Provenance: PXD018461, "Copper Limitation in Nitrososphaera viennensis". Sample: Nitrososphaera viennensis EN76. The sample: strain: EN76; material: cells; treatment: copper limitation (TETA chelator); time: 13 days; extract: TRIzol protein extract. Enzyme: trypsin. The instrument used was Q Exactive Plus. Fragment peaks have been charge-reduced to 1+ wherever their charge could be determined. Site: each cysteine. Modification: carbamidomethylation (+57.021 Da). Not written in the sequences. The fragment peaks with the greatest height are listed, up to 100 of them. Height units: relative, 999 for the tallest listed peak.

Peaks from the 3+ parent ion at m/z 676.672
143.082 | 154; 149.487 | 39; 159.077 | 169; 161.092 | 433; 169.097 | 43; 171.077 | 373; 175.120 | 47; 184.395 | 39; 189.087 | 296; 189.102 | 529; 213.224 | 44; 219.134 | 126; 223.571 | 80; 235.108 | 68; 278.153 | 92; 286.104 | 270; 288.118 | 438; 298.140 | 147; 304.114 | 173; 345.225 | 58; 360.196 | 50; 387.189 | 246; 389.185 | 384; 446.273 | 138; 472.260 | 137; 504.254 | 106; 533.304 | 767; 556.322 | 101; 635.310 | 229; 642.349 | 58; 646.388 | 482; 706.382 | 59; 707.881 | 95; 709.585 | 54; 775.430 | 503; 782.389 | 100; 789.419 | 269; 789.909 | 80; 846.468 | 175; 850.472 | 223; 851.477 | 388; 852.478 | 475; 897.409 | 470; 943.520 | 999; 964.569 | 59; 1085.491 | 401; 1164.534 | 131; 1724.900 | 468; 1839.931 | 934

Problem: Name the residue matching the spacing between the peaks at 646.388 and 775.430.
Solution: The gap comes to 129.042. The residue that fits is glutamate (E), residue mass 129.043.

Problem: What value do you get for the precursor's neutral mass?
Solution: 2026.994 Da, where the mass equals 3 times (m/z − 1.00728).

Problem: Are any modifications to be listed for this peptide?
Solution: No modifications to list.

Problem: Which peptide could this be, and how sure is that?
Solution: STDFYSRLDPAELSTLGR (0.99)

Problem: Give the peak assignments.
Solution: 161.092 a2; 169.097 int PA; 171.077 b2-H2O; 175.120 y1; 189.087 b2; 286.104 b3-H2O; 298.140 int PAE; 304.114 b3; 345.225 y3; 446.273 y4; 472.260 y9++; 533.304 y5; 646.388 y6; 707.881 y13++; 775.430 y7; 789.419 y14++; 846.468 y8; 943.520 y9; 1085.491 b9; 1164.534 b10-H2O; 1724.900 y15; 1839.931 y16

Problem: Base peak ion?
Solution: The ion at m/z 943.520 is y9, corresponding to the last 9 residues (PAELSTLGR), charge 1+.

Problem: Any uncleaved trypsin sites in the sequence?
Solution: 1, after R7.